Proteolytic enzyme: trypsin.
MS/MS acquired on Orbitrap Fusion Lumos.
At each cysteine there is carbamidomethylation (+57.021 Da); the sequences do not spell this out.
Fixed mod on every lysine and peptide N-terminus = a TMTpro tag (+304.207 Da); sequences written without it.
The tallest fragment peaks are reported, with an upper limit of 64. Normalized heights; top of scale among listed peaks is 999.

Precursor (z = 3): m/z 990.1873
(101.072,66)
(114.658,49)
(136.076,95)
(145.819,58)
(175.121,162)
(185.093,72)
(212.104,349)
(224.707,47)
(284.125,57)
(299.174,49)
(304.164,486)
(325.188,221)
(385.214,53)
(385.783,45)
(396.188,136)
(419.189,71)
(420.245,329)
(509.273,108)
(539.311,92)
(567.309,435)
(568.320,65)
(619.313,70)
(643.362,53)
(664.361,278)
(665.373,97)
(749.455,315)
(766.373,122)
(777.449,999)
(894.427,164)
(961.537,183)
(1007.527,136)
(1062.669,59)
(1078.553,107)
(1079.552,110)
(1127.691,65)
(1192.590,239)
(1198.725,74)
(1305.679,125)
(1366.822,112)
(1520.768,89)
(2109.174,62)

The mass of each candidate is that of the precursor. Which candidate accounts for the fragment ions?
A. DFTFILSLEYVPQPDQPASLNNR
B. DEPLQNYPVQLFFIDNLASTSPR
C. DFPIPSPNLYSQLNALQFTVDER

C, DFPIPSPNLYSQLNALQFTVDER. Series b and y, matched ions: 3 for A, 2 for B and 16 for C.

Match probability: 0.99
Assigned peaks: imm(Q) = 101.072; imm(Y) = 136.076; y1 = 175.121; int(PS) = 185.093; int(PN) = 212.104; int(LNA) = 299.174; y2 = 304.164; int(PNL) = 325.188; int(PSPN) = 396.188; y3 = 419.189; b1 = 420.245; int(PSPNL) = 509.273; a2 = 539.311; b2 = 567.309; y5 = 619.313; b3 = 664.361; a4 = 749.455; y6 = 766.373; b4 = 777.449; y7 = 894.427; b6 = 961.537; y8 = 1007.527; y9 = 1078.553; y9 isotope = 1079.552; y10 = 1192.590; y11 = 1305.679; y13 = 1520.768